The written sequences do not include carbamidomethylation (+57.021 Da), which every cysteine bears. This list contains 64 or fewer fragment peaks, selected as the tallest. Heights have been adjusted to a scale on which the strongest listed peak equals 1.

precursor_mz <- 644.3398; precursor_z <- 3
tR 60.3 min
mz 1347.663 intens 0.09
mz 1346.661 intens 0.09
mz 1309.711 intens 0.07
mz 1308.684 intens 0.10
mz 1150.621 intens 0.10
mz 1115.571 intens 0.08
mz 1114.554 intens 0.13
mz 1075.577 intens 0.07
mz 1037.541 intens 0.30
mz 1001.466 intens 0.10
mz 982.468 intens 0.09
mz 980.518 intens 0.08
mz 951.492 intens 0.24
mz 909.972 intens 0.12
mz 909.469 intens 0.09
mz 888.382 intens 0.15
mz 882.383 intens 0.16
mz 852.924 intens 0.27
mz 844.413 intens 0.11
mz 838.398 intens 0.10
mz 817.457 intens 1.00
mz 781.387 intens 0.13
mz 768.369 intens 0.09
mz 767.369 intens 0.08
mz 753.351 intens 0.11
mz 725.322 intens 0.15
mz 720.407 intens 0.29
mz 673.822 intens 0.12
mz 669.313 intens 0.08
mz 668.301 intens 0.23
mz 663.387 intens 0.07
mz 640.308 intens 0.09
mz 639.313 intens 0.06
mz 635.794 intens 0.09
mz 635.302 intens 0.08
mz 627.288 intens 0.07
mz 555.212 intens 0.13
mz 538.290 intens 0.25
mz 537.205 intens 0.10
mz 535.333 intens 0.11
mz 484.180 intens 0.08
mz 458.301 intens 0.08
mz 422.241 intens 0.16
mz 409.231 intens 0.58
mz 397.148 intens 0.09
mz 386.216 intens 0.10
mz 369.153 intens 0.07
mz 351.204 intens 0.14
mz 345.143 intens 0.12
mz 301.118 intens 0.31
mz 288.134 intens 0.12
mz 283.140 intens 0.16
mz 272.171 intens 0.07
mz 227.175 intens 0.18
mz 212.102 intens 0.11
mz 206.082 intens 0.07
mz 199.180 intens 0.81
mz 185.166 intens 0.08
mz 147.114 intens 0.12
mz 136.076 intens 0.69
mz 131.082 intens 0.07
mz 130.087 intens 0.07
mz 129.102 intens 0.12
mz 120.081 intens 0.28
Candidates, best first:
* LLN[+0.9840]GSHSAIGYPGQLAGFK, highly likely
Calculated monoisotopic mass: 1929.9949 Da; Intensity explained: 63%; Cleavages seen: 13 of 18; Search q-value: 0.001; Source protein: Mannitol 2-dehydrogenase (AO090011000230, Q2U100); Location: 310-328; Order not fixed by the main ion series: N3-H6, S7-A8, G17-F18
Assignments: 120.081: imm(F), 129.102: y1-H2O, 130.087: y1-NH3, 136.076: imm(Y), 147.114: y1, 199.180: a2, 227.175: b2, 283.140: internal-PGQ, 351.204: y3, 369.153: internal-GSHS, 397.148: internal-N[+0.9840]GSH, 409.231: y8++, 422.241: y4, 535.333: y5, 663.387: y6, 720.407: y7, 781.387: b8, 817.457: y8, 844.413: y17-NH3++, 852.924: y17++, 909.469: y18++, 909.972: y18++ M+1, 951.492: b10, 980.518: y9, 1037.541: y10, 1114.554: b11, 1150.621: y11, 1308.684: y13

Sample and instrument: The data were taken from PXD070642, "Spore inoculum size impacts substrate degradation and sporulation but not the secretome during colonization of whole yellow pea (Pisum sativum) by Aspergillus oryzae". Organisms in this study: Lathyrus oleraceus and Aspergillus oryzae RIB40. Recorded for this sample: material: aqueous extract of colonized pea; time: 7 days; medium: whole yellow pea (solid-state fermentation). Digestion of the proteins employed trypsin. The measurements were made on Orbitrap Exploris 480.